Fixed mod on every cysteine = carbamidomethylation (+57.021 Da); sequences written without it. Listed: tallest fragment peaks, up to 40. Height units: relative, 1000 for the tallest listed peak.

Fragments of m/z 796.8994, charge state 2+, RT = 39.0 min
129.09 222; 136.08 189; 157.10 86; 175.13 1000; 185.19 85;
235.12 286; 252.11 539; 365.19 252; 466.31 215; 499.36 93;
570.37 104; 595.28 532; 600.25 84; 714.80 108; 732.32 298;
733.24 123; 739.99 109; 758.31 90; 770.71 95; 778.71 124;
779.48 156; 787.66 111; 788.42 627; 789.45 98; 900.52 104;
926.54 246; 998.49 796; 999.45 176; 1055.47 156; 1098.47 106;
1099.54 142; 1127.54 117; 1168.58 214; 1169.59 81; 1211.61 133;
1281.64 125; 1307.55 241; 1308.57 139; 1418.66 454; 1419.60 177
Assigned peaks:
175.13,y1 +R
466.31,y3 +YK
595.28,y4 +E
732.32,y5 +D(na)
739.99,y11^2
252.11,b2 +NH
365.19,b3 +L
998.49,b8
1127.54,b9 +E
1418.66,b11 +YK
157.10,y1-H2O
1098.47,y8-NH3
1211.61,y9-NH3
235.12,b2-NH3
1099.54,a9
136.08,Imm-Y
733.24,y5 M+1
999.45,b8 M+1
1419.60,b11 M+1
Top candidate: NHLLHVFDEYKR and a sodium ion in place of a proton (+21.982 Da), position not fixed by the fragments
Confidence in the match: 0.90
Also possible: nothing close

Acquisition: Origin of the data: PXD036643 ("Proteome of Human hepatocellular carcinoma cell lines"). Species sampled: Homo sapiens. Experimental condition: run type: fraction series; strain: HCCLM3; material: cultured cells; health: hepatocellular carcinoma; medium: DMEM with 10% fetal bovine serum; extract: whole-cell lysate tryptic peptides, high-pH reversed-phase fractionated; fraction: 6. Digestion protease: trypsin. Mass spectrometer: Q Exactive HF. Fragmentation method: HCD. Fragment m/z values are accurate only to about 0.5.